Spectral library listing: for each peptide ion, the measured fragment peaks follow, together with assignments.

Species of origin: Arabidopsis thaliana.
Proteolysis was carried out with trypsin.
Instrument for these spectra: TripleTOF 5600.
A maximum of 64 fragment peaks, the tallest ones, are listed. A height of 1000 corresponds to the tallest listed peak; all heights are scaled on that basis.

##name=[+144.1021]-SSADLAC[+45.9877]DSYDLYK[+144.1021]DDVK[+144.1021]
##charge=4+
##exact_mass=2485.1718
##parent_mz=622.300
120.082 [50], 122.004 [69], 136.071 [135], 145.104 [138], 223.105 [64]
228.184 [69], 232.133 [68], 265.026 [71], 291.208 [258], 301.198 [45]
334.043 [44], 362.218 [57] a3, 388.220 [58], 388.275 [69], 390.200 [125]
390.214 [100] b3, 390.280 [350] y2, 436.745 [45], 446.766 [67] y5^2, 469.120 [44]
503.228 [49], 503.288 [68], 504.230 [67], 505.238 [1000] b4, 505.311 [97] y3
551.304 [46], 584.341 [53], 584.841 [105] y7^2, 616.326 [43], 618.319 [514] b5
618.346 [125], 620.334 [191] y4, 642.364 [233] y8^2, 664.370 [83], 666.320 [62] int. YK[+144.1021]DD
688.354 [44], 689.331 [53], 689.342 [50], 689.360 [369] b6, 689.399 [67]
723.880 [81] y9^2, 723.902 [101], 767.410 [137] y10^2, 779.417 [96], 818.431 [45]
824.907 [91] y11^2, 838.367 [54] b7, 890.421 [64] y12-H2O^2, 894.426 [68], 899.390 [48]
899.422 [195] y12^2, 899.457 [73], 953.420 [57], 1022.396 [57] b9-H2O, 1055.605 [168] y6
1057.498 [43], 1168.726 [83], 1243.080 [60], 1281.717 [74], 1318.539 [88]
1532.854 [63], 1647.888 [63], 1648.853 [87] y11, 2466.180 [74]
$$$$
Probability correct: 99%

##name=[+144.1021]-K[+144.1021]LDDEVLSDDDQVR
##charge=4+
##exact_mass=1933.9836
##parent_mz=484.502
110.066 [55], 145.103 [125], 158.087 [67], 175.112 [111], 185.052 [70]
203.062 [64], 231.059 [56] int. DD, 274.184 [133] y2, 275.191 [50], 291.210 [128]
298.137 [54], 318.084 [50], 368.211 [49], 385.216 [168] y3-NH3, 389.296 [59]
402.243 [385] y3, 415.111 [52], 417.289 [50], 433.123 [78], 445.773 [65]
475.757 [51], 480.251 [116] precursor-NH3^4, 480.498 [61] precursor-NH3^4 iso1, 495.305 [104], 500.246 [66] y4-NH3
501.320 [54], 502.383 [51], 517.270 [465] y4, 517.296 [82], 551.823 [99]
615.278 [69] y5-NH3, 616.347 [108], 632.299 [533] y5, 633.325 [65], 645.415 [420]
645.419 [146] b3, 729.315 [91] y6-H2O, 747.324 [579] y6, 747.357 [116], 760.440 [758] b4
760.448 [333], 760.483 [65], 771.487 [47], 816.346 [212] y7-H2O, 817.372 [74]
834.357 [705] y7, 834.364 [79], 834.379 [162], 835.346 [135], 861.487 [149] a5
889.466 [188], 889.486 [1000] b5, 889.513 [194], 947.449 [94] y8, 960.550 [163] a6
968.544 [122], 988.544 [122], 988.551 [968] b6, 989.575 [87], 1101.625 [326] b7
1101.695 [93], 1188.711 [97], 1304.703 [94], 1419.730 [62]
$$$$
Probability correct: 99%

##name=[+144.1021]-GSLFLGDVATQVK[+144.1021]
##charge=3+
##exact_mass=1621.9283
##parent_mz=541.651
110.065 [115], 120.075 [214], 136.069 [159], 145.102 [229], 163.117 [145]
174.137 [92] a1, 246.191 [92], 261.168 [289] a2, 289.164 [343] b2, 291.210 [1000] y1
380.128 [92], 384.242 [122] b3-H2O, 388.270 [83], 390.273 [443], 390.292 [176]
402.249 [344] b3, 403.241 [51], 451.229 [92], 502.331 [144], 518.342 [137] y3
521.317 [197], 535.987 [99], 537.270 [123], 549.304 [382], 549.345 [145]
566.320 [92], 608.349 [145], 619.385 [258] y4, 619.413 [296], 630.366 [122]
654.336 [98], 659.334 [92], 690.433 [321] y5, 706.355 [69], 719.440 [121]
770.440 [75], 789.493 [77] y6, 834.453 [786] b7, 835.505 [69], 893.510 [69]
933.524 [275] b8, 938.440 [46], 1000.599 [46], 1001.564 [46], 1004.534 [191] b9
1004.576 [69], 1055.561 [52], 1078.579 [46], 1082.593 [344], 1189.662 [46]
1232.704 [46], 1459.910 [69], 1622.921 [581]
$$$$
Probability correct: 99%

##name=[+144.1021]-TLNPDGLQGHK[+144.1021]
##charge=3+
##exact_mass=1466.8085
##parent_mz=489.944
101.066 [65], 110.066 [339], 120.077 [59], 122.065 [52], 143.109 [56]
145.104 [289], 156.072 [56], 163.114 [140], 167.087 [72], 187.140 [69]
195.081 [52], 213.092 [81], 218.158 [342] a1, 228.181 [60], 246.150 [256]
246.167 [90], 246.188 [110], 270.101 [118], 291.211 [873] y1, 293.071 [51]
298.663 [81] y4-NH3^2, 301.200 [73], 337.178 [51], 359.235 [162] b2, 359.251 [55]
362.249 [71], 376.258 [57], 392.234 [108] y6^2, 410.255 [65], 420.258 [51]
428.264 [311], 428.267 [97] y2, 428.287 [166], 445.284 [167] a3, 450.267 [56]
455.271 [55] b3-H2O, 473.284 [1000] b3, 473.322 [62], 484.292 [55], 485.290 [497] y3
485.306 [345], 498.269 [127] y8^2, 570.336 [97] b4, 595.337 [145] y4-H2O, 596.323 [343] y4-NH3
613.356 [136] y4, 683.338 [51], 685.347 [138], 685.373 [164] b5, 685.393 [99]
724.351 [69], 725.379 [59], 742.378 [403] b6, 742.401 [448], 783.451 [81] y6
783.491 [65], 809.456 [51], 855.472 [161] b7, 855.518 [51], 995.558 [70] y8
1305.699 [50], 1323.731 [51], 1449.802 [197], 1471.830 [97]
$$$$
Probability correct: 99%

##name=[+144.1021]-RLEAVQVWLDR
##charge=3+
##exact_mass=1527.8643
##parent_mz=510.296
130.057 [249], 132.079 [249], 138.080 [187], 158.087 [342], 159.085 [578]
175.111 [213], 187.084 [218], 198.102 [272], 200.113 [218], 258.162 [187]
272.169 [458] b3^2, 273.110 [275], 283.195 [164], 284.179 [364], 286.156 [218] y4-H2O^2
290.142 [262] y2, 291.211 [423], 299.150 [156], 301.212 [307] b1, 307.686 [156] b4^2
343.225 [249], 357.226 [277] b5^2, 369.262 [204], 386.197 [275] y3-NH3, 403.216 [347]
403.240 [502], 407.249 [218], 414.295 [195] b2, 421.252 [813] b6^2, 463.228 [126]
470.785 [187] b7^2, 500.286 [164], 504.625 [249] precursor-NH3^3, 515.343 [319] a3, 526.303 [458] b3-NH3
543.318 [213], 543.342 [453] b3, 586.370 [244], 586.406 [156], 589.289 [391]
589.314 [1000] y4, 597.348 [280] b4-NH3, 614.356 [333], 614.388 [501], 614.408 [156]
628.389 [156], 685.420 [187], 685.456 [458], 688.370 [720] y5, 688.399 [667]
713.421 [364], 713.443 [453] b5, 713.475 [302], 730.460 [280], 799.412 [396] y6-NH3
813.520 [311], 816.433 [338] y6, 823.448 [133], 841.492 [396] b6, 841.533 [573]
912.577 [249], 940.597 [187], 986.538 [156] y8, 1097.643 [164]
$$$$
Probability correct: 99%